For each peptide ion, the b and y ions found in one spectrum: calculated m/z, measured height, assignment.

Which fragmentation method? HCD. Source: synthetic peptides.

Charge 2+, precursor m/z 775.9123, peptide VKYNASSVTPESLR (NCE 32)
175.119[25] (y1)
228.171[67] (b2)
288.203[4] (y2)
375.235[21] (y3)
391.234[39] (b3)
401.227[2] (y7^2)
504.278[2] (y4)
576.314[11] (b5)
601.330[59] (y5)
663.346[7] (b6)
702.378[53] (y6)
726.378[38] (y13^2)
750.378[6] (b7)
801.446[28] (y7)
849.446[4] (b8)
888.479[56] (y8)
950.494[5] (b9)
975.511[97] (y9)
1046.548[53] (y10)
1047.547[30] (b10)
1160.591[67] (y11)
1323.654[100] (y12)

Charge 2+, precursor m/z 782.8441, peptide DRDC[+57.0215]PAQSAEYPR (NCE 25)
175.119[2] (y1)
272.135[3] (b2)
272.172[8] (y2)
387.162[16] (b3)
435.235[26] (y3)
547.193[3] (b4)
635.315[1] (y5)
715.283[1] (b6)
722.347[4] (y6)
725.331[100] (y12^2)
843.341[1] (b7)
1018.495[9] (y9)
1130.453[21] (b10)
1178.526[14] (y10)
1293.516[13] (b11)

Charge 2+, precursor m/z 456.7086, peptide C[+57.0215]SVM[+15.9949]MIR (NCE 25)
175.119[40] (y1)
248.070[50] (b2)
283.643[7] (y4^2)
288.203[21] (y2)
333.177[16] (y5^2)
347.138[20] (b3)
376.693[2] (y6^2)
419.243[48] (y3)
494.174[9] (b4)
566.279[97] (y4)
625.214[4] (b5)
665.347[100] (y5)
752.379[58] (y6)

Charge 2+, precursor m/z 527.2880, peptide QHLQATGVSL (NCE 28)
132.102[26] (y1)
219.134[100] (y2)
266.125[4] (b2)
368.690[4] (b7^2)
379.209[6] (b3)
418.225[2] (b8^2)
461.741[8] (b9^2)
507.267[5] (b4)
578.305[8] (b5)
679.352[10] (b6)
736.374[41] (b7)
835.442[60] (b8)
922.474[11] (b9)

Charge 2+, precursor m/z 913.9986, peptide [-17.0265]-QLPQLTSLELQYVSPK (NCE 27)
147.113[5] (y1)
244.166[36] (y2)
322.176[6] (b3)
331.198[84] (y3)
430.266[9] (y4)
450.235[51] (b4)
563.319[39] (b5)
593.329[22] (y5)
664.366[45] (b6)
689.385[2] (y12^2)
721.388[17] (y6)
751.398[5] (b7)
801.940[100] (y14^2)
834.472[21] (y7)
864.483[3] (b8)
963.515[36] (y8)
993.525[12] (b9)
1076.599[22] (y9)
1106.609[7] (b10)
1163.631[69] (y10)
1234.668[1] (b11)
1264.678[66] (y11)
1377.762[19] (y12)
1397.731[11] (b12)
1496.800[1] (b13)
1505.821[2] (y13)

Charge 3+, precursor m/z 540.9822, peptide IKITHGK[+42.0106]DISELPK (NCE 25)
147.113[2] (y1)
242.186[7] (b2)
244.166[10] (y2)
357.250[1] (y3)
410.756[2] (b7^2)
468.269[5] (b8^2)
514.785[2] (y9^2)
524.811[4] (b9^2)
568.327[2] (b10^2)
583.314[11] (y10^2)
593.377[1] (b5)
632.848[6] (b11^2)
633.838[10] (y11^2)
686.408[1] (y6)
689.390[10] (b12^2)
690.380[100] (y12^2)
754.428[41] (y13^2)
801.435[4] (y7)
1028.562[2] (y9)

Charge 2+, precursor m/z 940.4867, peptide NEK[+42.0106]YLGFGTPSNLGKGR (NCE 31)
175.119[4] (y1)
232.140[6] (y2)
244.093[4] (b2)
414.198[88] (b3)
417.257[15] (y4)
577.262[24] (b4)
690.346[4] (b5)
733.891[5] (y14^2)
747.367[6] (b6)
818.944[13] (y15^2)
828.469[53] (y8)
894.436[5] (b7)
929.516[14] (y9)
986.538[56] (y10)
1133.606[31] (y11)
1190.628[100] (y12)
1303.712[63] (y13)
1466.775[37] (y14)

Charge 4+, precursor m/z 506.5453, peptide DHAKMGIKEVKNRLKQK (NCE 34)
147.113[46] (y1)
253.093[100] (b2)
275.171[10] (y2)
324.130[23] (b3)
377.189[5] (b7^2)
393.751[3] (y6^2)
424.270[10] (y10^3)
441.237[10] (b8^2)
452.225[5] (b4)
457.798[10] (y7^2)
503.277[3] (b13^3)
505.758[8] (b9^2)
524.652[10] (y13^3)
567.350[13] (y14^3)
571.854[54] (y9^2)
583.266[5] (b5)
583.670[13] (b15^3)
591.029[56] (y15^3)
626.356[23] (b16^3)
635.901[41] (y10^2)
640.287[8] (b6)
692.443[5] (y11^2)
720.954[13] (y12^2)
753.371[8] (b7)
786.474[41] (y13^2)
1013.658[3] (y8)

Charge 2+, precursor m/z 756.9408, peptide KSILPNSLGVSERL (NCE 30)
216.134[6] (b2)
288.203[4] (y2)
329.218[9] (b3)
442.302[31] (b4)
504.278[4] (y4)
536.293[7] (y10^2)
592.835[6] (y11^2)
660.367[8] (y6)
773.452[4] (y7)
860.484[4] (y8)
974.527[4] (y9)
1009.604[3] (b10)
1071.579[100] (y10)
1184.663[14] (y11)
1297.747[5] (y12)
1384.779[11] (y13)